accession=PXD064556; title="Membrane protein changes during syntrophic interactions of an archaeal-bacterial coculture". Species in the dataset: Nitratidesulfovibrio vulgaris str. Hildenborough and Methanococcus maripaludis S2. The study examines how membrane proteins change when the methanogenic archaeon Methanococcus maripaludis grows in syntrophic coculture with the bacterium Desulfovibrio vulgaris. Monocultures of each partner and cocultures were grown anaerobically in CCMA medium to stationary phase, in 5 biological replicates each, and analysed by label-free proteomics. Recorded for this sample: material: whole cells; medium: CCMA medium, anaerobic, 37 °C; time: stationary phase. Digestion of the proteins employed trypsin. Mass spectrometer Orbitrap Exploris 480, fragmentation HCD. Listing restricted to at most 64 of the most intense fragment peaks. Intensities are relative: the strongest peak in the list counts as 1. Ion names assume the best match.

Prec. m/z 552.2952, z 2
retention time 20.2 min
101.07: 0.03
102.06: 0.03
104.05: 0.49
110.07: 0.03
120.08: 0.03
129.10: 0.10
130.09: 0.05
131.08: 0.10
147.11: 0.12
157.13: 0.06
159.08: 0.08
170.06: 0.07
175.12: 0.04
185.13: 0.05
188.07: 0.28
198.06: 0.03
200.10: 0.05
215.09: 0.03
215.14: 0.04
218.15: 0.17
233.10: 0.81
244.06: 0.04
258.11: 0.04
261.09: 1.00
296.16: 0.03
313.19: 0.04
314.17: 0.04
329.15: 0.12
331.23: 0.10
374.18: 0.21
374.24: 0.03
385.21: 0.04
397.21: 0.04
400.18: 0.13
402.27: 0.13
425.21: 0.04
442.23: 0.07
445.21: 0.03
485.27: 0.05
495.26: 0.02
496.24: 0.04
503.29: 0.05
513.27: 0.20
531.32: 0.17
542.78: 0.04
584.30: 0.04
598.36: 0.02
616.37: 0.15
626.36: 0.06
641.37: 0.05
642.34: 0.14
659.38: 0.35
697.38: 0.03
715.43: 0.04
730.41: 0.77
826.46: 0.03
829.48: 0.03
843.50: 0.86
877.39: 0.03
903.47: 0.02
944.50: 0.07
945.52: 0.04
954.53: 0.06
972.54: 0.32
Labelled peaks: 147.11 -> y1 | 218.15 -> y2 | 331.23 -> y3 | 402.27 -> y4 | 531.32 -> y5 | 659.38 -> y6 | 730.41 -> y7 | 843.50 -> y8 | 972.54 -> y9 | 261.09 -> b2 | 374.18 -> b3 | 445.21 -> b4 | 129.10 -> y1-H2O | 130.09 -> y1-NH3 | 641.37 -> y6-H2O | 642.34 -> y6-NH3 | 954.53 -> y9-H2O | 233.10 -> a2 | 157.13 -> int(LA-CO) | 185.13 -> int(LA) | 200.10 -> int(AQ) | 258.11 -> int(QE) | 296.16 -> int(ELA-H2O) | 313.19 -> int(LAQ) | 314.17 -> int(ELA) | 329.15 -> int(AQE) | 385.21 -> int(EAIA) | 400.18 -> int(AQEA) | 442.23 -> int(ELAQ) | 101.07 -> Imm-Q | 102.06 -> Imm-E | 104.05 -> Imm-M
Proposed peptides:
- MELAQEAIAK	almost certain
Modified residues: none; Bond coverage: 9 of 9; Organism: Nitratidesulfovibrio vulgaris; Precursor neutral mass: 1102.576 Da